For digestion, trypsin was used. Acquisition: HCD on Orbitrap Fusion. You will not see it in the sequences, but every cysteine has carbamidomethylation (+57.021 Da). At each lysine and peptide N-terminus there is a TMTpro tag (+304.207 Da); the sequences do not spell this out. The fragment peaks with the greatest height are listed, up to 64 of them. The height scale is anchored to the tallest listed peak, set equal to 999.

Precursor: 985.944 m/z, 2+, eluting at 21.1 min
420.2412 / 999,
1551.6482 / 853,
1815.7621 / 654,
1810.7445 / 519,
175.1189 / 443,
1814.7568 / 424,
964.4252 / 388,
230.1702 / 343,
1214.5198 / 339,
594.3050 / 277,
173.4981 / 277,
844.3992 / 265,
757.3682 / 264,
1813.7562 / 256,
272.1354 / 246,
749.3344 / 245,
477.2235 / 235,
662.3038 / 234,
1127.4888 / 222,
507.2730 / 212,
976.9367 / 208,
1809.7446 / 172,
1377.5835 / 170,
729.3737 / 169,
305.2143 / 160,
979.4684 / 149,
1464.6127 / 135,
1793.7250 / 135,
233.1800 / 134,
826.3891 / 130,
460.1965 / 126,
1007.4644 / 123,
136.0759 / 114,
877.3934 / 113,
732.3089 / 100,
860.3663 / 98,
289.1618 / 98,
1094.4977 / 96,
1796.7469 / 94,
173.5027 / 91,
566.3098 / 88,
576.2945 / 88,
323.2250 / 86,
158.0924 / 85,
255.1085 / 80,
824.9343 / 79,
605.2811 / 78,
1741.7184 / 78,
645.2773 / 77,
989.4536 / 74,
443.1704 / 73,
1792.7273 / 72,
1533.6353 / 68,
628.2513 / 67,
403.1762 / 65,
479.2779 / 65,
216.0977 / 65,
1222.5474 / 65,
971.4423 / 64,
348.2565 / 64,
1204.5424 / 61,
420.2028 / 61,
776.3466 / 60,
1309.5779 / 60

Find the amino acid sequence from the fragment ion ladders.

Given a precursor m/z of 985.944 and a charge of 2+, the neutral mass equals 1969.873 Da.

From the C-terminus, the y series, with water plus one proton (19.018) as its origin:
y1 175.1189: +156.1011 = R
y2 289.1618: +114.0429 = N
y3 420.2028: +131.0410 = M
y4 477.2235: +57.0207 = G
y5 605.2811: +128.0576 = Q
y6 662.3038: +57.0227 = G
y7 749.3344: +87.0306 = S
y8 877.3934: +128.0590 = Q
y9 964.4252: +87.0318 = S
y10 1127.4888: +163.0636 = Y
y11 1214.5198: +87.0310 = S
y12 1377.5835: +163.0637 = Y
y13 1464.6127: +87.0292 = S
y14 1551.6482: +87.0355 = S
Whole peptide (MH+) minus the last y ion: 419.23 = D with the terminal +304.21

b series, reading in from the N-terminus, initial value a proton (1.007):
b1 420.2412: +419.2339 = D with the terminal +304.21
b2 507.2730: +87.0318 = S
b3 594.3050: +87.0320 = S
b4 757.3682: +163.0632 = Y
b5 844.3992: +87.0310 = S
b6 1007.4644: +163.0652 = Y
b7 1094.4977: +87.0333 = S
b8 1222.5474: +128.0497 = Q
b9 1309.5779: +87.0305 = S

Peptide: DSSYSYSQSGQGMNR | calculated mass: 1969.876 Da.

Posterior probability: 0.99
What each peak is: 420.2412 b1+, 1551.6482 y14+, 175.1189 y1+, 964.4252 y9+, 1214.5198 y11+, 594.3050 b3+, 844.3992 b5+, 757.3682 b4+, 272.1354 y2-NH3+, 749.3344 y7+, 477.2235 y4+, 662.3038 y6+, 1127.4888 y10+, 507.2730 b2+, 976.9367 p-H2O++, 1377.5835 y12+, 729.3737 a4+, 305.2143 whole tag, 979.4684 a6+, 1464.6127 y13+, 826.3891 b5-H2O+, 460.1965 y4-NH3+, 1007.4644 b6+, 136.0759 imm. Y, 877.3934 y8+, 732.3089 y7-NH3+, 860.3663 y8-NH3+, 289.1618 y2+, 1094.4977 b7+, 566.3098 a3+, 576.2945 b3-H2O+, 158.0924 y1-NH3+, 605.2811 y5+, 645.2773 y6-NH3+, 989.4536 b6-H2O+, 1533.6353 y14-H2O+, 403.1762 y3-NH3+, 479.2779 a2+, 216.0977 internal SQ, 1222.5474 b8+, 1204.5424 b8-H2O+, 420.2028 y3+, 1309.5779 b9+